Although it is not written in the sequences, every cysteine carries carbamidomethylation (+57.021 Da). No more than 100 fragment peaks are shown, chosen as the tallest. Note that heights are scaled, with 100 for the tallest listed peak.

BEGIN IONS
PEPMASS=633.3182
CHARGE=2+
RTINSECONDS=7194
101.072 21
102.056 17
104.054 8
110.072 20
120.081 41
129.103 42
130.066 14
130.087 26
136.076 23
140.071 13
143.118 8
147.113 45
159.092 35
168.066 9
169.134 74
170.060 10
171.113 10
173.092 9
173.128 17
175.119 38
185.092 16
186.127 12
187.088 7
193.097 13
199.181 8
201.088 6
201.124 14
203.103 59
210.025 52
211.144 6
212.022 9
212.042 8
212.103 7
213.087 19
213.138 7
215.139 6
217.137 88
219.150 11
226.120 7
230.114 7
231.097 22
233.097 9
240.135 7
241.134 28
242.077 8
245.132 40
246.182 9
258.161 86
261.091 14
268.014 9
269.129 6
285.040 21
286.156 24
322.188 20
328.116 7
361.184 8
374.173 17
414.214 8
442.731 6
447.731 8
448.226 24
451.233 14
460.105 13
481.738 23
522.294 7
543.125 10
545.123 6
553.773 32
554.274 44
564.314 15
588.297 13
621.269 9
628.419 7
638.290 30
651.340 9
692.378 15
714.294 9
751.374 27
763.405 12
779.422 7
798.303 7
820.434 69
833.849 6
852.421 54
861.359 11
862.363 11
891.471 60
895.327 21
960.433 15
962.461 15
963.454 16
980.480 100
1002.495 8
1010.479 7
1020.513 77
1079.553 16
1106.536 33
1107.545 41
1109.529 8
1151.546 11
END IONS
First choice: WVQTLW[+3.9949]SGER - strong, 85%; else another sequence or form - very weak, 15%
Elemental formula: C57H84N16O17
Explained intensity: 24%
Protein match: Myomesin-1 (MYOM1, P52179)
Position in protein: 455-464
Organism: Homo sapiens
Neutral mass: 1264.622 Da
Assignments: 980.48 -> y8, 258.16 -> a2, 852.42 -> y7, 175.12 -> y1, 159.09 -> imm W, 638.29 -> y5, 751.37 -> y6, 286.16 -> b2, 481.74 -> y8-H2O^2, 101.07 -> imm Q, 102.06 -> imm E, 1079.55 -> y9, 963.45 -> y8-NH3, 621.27 -> y5-NH3, 414.21 -> b3, 361.18 -> y3

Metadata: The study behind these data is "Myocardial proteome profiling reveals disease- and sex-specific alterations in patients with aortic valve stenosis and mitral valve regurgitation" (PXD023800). Source organism: Homo sapiens. The peptides come from proteins digested with trypsin. Peptides were fragmented with HCD.